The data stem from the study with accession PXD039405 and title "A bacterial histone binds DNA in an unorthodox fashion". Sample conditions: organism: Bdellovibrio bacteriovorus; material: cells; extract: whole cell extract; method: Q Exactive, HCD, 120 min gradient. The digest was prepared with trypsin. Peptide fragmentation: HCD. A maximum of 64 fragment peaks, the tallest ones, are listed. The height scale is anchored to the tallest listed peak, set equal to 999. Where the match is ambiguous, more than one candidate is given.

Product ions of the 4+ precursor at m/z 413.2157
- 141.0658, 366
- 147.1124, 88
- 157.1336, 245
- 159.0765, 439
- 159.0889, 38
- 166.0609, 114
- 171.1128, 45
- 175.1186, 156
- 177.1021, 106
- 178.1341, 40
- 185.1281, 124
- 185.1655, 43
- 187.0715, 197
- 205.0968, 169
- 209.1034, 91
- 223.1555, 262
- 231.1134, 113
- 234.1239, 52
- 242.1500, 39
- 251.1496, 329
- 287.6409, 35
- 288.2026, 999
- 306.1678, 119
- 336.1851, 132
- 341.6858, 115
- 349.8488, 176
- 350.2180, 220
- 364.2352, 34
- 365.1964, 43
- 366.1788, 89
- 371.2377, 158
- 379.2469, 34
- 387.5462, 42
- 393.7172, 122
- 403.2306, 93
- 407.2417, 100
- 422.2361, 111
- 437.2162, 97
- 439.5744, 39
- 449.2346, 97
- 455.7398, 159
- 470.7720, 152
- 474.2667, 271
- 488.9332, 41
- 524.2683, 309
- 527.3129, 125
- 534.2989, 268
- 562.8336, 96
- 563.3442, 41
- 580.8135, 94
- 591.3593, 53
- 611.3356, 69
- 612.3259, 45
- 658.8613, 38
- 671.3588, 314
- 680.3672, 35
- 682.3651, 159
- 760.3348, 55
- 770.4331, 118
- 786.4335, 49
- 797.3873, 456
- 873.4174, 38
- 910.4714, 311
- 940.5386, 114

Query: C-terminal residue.
Arginine, written R.

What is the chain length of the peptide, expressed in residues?
Its length is 15 residues.

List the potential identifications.
GEFGVLHIDAHADLR (secure, 99%)

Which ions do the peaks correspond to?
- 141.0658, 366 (?)
- 147.1124, 88 (?)
- 157.1336, 245 (?)
- 159.0765, 439 (a2)
- 159.0889, 38 (?)
- 166.0609, 114 (?)
- 171.1128, 45 (?)
- 175.1186, 156 (y1)
- 177.1021, 106 (internal FG-CO)
- 178.1341, 40 (?)
- 185.1281, 124 (?)
- 185.1655, 43 (?)
- 187.0715, 197 (b2)
- 205.0968, 169 (internal FG)
- 209.1034, 91 (internal AH)
- 223.1555, 262 (internal LH-CO)
- 231.1134, 113 (?)
- 234.1239, 52 (?)
- 242.1500, 39 (?)
- 251.1496, 329 (internal LH)
- 287.6409, 35 (?)
- 288.2026, 999 (y2)
- 306.1678, 119 (y5++)
- 336.1851, 132 (?)
- 341.6858, 115 (y6++)
- 349.8488, 176 (y9+++)
- 350.2180, 220 (internal VLH)
- 364.2352, 34 (internal LHI)
- 365.1964, 43 (?)
- 366.1788, 89 (internal HID)
- 371.2377, 158 (?)
- 379.2469, 34 (?)
- 387.5462, 42 (y10+++)
- 393.7172, 122 (?)
- 403.2306, 93 (y3)
- 407.2417, 100 (internal GVLH)
- 422.2361, 111 (?)
- 437.2162, 97 (internal HIDA)
- 439.5744, 39 (y12+++)
- 449.2346, 97 (?)
- 455.7398, 159 (y8++)
- 470.7720, 152 (?)
- 474.2667, 271 (y4)
- 488.9332, 41 (?)
- 524.2683, 309 (y9++)
- 527.3129, 125 (?)
- 534.2989, 268 (?)
- 562.8336, 96 (?)
- 563.3442, 41 (?)
- 580.8135, 94 (y10++)
- 591.3593, 53 (?)
- 611.3356, 69 (y5)
- 612.3259, 45 (?)
- 658.8613, 38 (y12++)
- 671.3588, 314 (?)
- 680.3672, 35 (?)
- 682.3651, 159 (y6)
- 760.3348, 55 (?)
- 770.4331, 118 (?)
- 786.4335, 49 (?)
- 797.3873, 456 (y7)
- 873.4174, 38 (?)
- 910.4714, 311 (y8)
- 940.5386, 114 (?)

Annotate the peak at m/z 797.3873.
The annotation at m/z 797.3873 is y7, which stands for the last 7 residues (DAHADLR), charge 1+.

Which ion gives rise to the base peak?
m/z 288.2026 is due to y2, that is, the last 2 residues (LR), charge 1+.